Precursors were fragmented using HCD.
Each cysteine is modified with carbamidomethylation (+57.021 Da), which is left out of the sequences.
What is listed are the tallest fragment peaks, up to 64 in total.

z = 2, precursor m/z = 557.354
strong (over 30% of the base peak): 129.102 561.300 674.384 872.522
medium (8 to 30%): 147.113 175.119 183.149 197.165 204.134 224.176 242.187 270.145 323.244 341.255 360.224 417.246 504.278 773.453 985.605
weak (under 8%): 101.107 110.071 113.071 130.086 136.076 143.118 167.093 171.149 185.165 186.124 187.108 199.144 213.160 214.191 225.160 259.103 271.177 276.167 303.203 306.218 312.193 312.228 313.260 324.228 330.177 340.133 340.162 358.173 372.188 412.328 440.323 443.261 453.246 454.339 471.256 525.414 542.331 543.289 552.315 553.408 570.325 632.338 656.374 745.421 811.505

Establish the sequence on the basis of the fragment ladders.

From precursor m/z 557.354 and charge 2+, the neutral mass comes to 1112.693 Da.

y ions, from the C-terminus, starting at water plus a proton (19.018):
y1 147.113: +128.095 = K
y2 204.134: +57.021 = G
y3 303.203: +99.069 = V
y4 360.224: +57.021 = G
y5 417.246: +57.022 = G
y6 504.278: +87.032 = S
y7 561.300: +57.022 = G
y8 674.384: +113.084 = L/I
y9 773.453: +99.069 = V
y10 872.522: +99.069 = V
y11 985.605: +113.083 = L/I
Remaining mass between the last y ion and MH+: 128.10 = K

b series, read from the N-terminus, starting from a proton (1.007):
b2 242.187: +241.180 = perhaps K + L/I (order unknown)
b3 341.255: +99.068 = V
b4 440.323: +99.068 = V
b5 553.408: +113.085 = L/I
b(n) 811.505: +258.097 = maybe E + E
End of the b ladder to MH+ - H2O: 284.19 = perhaps K + R (order unknown)

The sequence assigned to this spectrum is KLVVLGSGGVGK, and its computed mass is 1112.692 Da. The masses do not tell L from I, so that choice is not read from the ladders.

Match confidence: 0.99
Peak identities:
mz,ion
129.102,y1-H2O+
561.300,y7+
674.384,y8+
872.522,y10+
204.134,y2+
773.453,y9+
504.278,y6+
417.246,y5+
341.255,b3+
323.244,b3-H2O+
242.187,b2+
147.113,y1+
985.605,y11+
360.224,y4+
224.176,b2-H2O+
213.160,int. LV
303.203,y3+
186.124,y2-H2O+
225.160,b2-NH3+
130.086,y1-NH3+
185.165,int. LV-CO
312.228,int. LVV
313.260,a3+
440.323,b4+
214.191,a2+
101.107,a1+
199.144,int. VV
324.228,b3-NH3+
412.328,a4+
259.103,int. GSGG
171.149,int. VV-CO
811.505,b9+
187.108,y2-NH3+
656.374,y8-H2O+
553.408,b5+
543.289,y7-H2O+
525.414,a5+